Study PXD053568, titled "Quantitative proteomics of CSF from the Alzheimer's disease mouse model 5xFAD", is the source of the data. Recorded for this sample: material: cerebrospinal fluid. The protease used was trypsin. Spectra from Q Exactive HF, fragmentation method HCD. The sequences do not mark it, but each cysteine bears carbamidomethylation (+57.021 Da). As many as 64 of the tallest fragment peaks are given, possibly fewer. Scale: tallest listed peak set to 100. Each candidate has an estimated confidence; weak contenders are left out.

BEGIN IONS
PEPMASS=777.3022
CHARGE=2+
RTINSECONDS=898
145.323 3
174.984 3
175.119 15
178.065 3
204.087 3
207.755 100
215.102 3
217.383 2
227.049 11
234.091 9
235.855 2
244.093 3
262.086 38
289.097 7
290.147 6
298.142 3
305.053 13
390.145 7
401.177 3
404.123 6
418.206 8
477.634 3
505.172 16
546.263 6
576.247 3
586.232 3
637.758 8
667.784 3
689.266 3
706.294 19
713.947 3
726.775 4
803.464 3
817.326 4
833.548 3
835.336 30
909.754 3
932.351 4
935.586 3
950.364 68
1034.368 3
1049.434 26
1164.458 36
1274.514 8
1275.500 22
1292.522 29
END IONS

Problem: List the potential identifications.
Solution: TCQDVDECQQDR
P(correct): 0.99

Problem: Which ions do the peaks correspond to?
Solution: 175.119 [y1], 290.147 [y2], 418.206 [y3], 546.263 [y4], 706.294 [y5], 835.336 [y6], 950.364 [y7], 1049.434 [y8], 1164.458 [y9], 1292.522 [y10], 726.775 [y11 2+], 262.086 [b2], 390.145 [b3], 505.172 [b4], 401.177 [y3-NH3], 689.266 [y5-NH3], 817.326 [y6-H2O], 932.351 [y7-H2O], 1274.514 [y10-H2O], 1275.500 [y10-NH3], 637.758 [y10-H2O 2+], 586.232 [b5-H2O], 234.091 [a2], 215.102 [internal DV], 244.093 [internal QD], 289.097 [internal CQ], 404.123 [internal CQD]

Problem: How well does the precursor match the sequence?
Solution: We calculate m/z 777.3014, so the error is +1.0 ppm.

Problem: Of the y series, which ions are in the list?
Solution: y1, y2, y3, y4, y5, y6, y7, y8, y9, y10 and y11.